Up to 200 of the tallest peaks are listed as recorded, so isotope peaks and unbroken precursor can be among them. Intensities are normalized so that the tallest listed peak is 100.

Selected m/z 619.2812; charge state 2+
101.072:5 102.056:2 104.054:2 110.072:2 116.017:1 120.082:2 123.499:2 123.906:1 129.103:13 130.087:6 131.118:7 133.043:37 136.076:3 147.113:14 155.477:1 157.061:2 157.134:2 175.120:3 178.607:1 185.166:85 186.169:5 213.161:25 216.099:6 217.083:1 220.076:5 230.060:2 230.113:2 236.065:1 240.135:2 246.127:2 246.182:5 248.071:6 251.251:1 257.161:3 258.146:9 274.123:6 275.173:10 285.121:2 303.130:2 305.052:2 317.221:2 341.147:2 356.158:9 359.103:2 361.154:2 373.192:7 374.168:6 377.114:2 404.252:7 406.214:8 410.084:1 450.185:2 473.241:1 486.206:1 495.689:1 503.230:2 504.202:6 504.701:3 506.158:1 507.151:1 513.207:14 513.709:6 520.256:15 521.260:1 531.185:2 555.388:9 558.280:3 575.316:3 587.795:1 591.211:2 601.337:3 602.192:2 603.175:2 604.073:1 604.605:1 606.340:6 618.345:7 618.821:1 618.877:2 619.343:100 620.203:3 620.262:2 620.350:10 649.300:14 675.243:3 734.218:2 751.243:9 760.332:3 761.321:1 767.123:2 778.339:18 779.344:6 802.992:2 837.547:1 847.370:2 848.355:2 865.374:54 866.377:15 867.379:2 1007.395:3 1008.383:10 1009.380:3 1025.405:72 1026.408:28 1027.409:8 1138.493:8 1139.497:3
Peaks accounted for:
- 147.113: y1
- 275.173: y2
- 406.214: y3
- 520.256: y4
- 649.300: y5
- 778.339: y6
- 865.374: y7
- 1025.405: y8
- 513.207: y8 2+
- 1138.493: y9
- 213.161: b2
- 373.192: b3
- 129.103: y1-H2O
- 130.087: y1-NH3
- 257.161: y2-H2O
- 258.146: y2-NH3
- 503.230: y4-NH3
- 760.332: y6-H2O
- 761.321: y6-NH3
- 847.370: y7-H2O
- 848.355: y7-NH3
- 1007.395: y8-H2O
- 1008.383: y8-NH3
- 504.202: y8-H2O 2+
- 185.166: a2
- 217.083: internal SE
- 220.076: internal C(+57.02)S-CO
- 230.060: internal C(+57.02)S-H2O
- 246.127: internal LC(+57.02)-CO
- 248.071: internal C(+57.02)S
- 274.123: internal LC(+57.02)
- 359.103: internal C(+57.02)SE-H2O
- 361.154: internal LC(+57.02)S
- 377.114: internal C(+57.02)SE
- 506.158: internal C(+57.02)SEE
- 101.072: immonium Q
- 102.056: immonium E
- 104.054: immonium M
- 133.043: immonium C(cam)
- 186.169: a2 isotope
- 504.701: y8-H2O 2+ isotope
- 513.709: y8 2+ isotope
- 521.260: y4 isotope
- 779.344: y6 isotope
- 866.377: y7 isotope
- 867.379: y7 2nd isotope
- 1009.380: y8-NH3 isotope
- 1026.408: y8 isotope
- 1027.409: y8 2nd isotope
- 1139.497: y9 isotope
Candidate: VLC(+57.02)SEENMQK (99%)
Mods: carbamidomethylation on C3 | Calculated mass: 1236.5479 Da | Backbone bonds with an ion: 9 of 9 | Source protein: Leucine-rich PPR motif-containing protein, mitochondrial (LRPPRC, P42704) | Order taken from the database: none

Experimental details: The sample was sourced from Homo sapiens. The sample: material: bladder tissue; method: LC-MS/MS, Q Exactive HF. The technique used to fragment the peptides was HCD.